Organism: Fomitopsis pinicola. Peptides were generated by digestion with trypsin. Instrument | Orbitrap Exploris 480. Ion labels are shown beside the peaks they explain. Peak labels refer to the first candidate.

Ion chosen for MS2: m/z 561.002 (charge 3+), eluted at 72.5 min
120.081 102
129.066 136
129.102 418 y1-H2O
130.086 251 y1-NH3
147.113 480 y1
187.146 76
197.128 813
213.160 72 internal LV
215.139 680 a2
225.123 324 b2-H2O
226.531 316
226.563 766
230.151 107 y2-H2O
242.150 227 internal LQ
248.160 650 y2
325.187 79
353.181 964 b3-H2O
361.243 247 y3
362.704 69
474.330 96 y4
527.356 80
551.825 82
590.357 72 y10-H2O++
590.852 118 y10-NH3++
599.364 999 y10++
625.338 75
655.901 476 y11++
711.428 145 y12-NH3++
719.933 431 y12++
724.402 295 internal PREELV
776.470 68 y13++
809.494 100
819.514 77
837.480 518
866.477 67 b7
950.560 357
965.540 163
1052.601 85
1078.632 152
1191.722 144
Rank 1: ELQLPREELVILTK, probability 99%
Share of listed intensity explained: 63% | Bond coverage: 9 of 13 | Stretches of unproven order: P5-E7, E8-V10